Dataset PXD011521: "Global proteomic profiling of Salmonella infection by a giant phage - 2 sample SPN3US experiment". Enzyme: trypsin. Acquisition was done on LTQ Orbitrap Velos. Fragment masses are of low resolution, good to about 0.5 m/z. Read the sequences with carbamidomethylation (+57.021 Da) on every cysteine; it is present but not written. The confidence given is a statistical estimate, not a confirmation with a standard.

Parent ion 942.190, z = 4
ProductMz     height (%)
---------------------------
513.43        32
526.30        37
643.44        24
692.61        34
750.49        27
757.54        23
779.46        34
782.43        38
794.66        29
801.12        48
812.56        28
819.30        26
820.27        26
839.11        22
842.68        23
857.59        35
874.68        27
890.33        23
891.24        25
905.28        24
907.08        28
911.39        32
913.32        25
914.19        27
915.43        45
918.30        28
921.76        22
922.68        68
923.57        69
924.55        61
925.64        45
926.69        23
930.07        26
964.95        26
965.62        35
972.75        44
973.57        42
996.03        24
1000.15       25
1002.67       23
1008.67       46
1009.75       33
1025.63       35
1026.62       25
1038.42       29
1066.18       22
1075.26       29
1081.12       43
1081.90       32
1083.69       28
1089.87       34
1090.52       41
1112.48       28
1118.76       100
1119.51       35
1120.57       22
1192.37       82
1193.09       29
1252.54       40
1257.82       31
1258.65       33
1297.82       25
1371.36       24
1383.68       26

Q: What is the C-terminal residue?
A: Arginine, symbol R.

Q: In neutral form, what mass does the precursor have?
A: Subtract 1.00728 from the m/z and multiply the result by 4: 3764.731 Da.

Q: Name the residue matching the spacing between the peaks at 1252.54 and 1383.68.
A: The separation is 131.14, consistent with methionine (M) at residue mass 131.04.

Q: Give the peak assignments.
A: 513.43 (y9(2+)); 526.30 (b5); 750.49 (y13(2+)); 782.43 (b8); 801.12 (y14(2+)); 839.11 (y22(3+)); 857.59 (y7); 911.39 (b18(2+)); 922.68 (y16(2+)); 1008.67 (y18(2+)); 1025.63 (y9); 1026.62 (y9+i); 1038.42 (y29(3+)); 1081.12 (y30(3+) or y19-H2O(2+)); 1083.69 (b21(2+)); 1090.52 (y19(2+)); 1118.76 (y20(2+)); 1192.37 (y21(2+)); 1252.54 (b13); 1257.82 (y22(2+)); 1297.82 (b25(2+)); 1371.36 (b26(2+)); 1383.68 (b14)

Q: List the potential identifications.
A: ADPLEQGAGDQGLMFGYATNETDVLM(ox)PAPITYAHR
Assignment confidence: 0.99

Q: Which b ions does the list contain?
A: b5, b8, b13, b14, b18, b21, b25 and b26.

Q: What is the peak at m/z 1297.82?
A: m/z 1297.82 is b25(2+): the first 25 residues (ADPLEQGAGDQGLMFGYATNETDVL), charge 2+.

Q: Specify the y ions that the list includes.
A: y7, y9, y13, y14, y16, y18, y19, y20, y21, y22 and y29.

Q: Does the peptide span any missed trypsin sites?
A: No missed sites.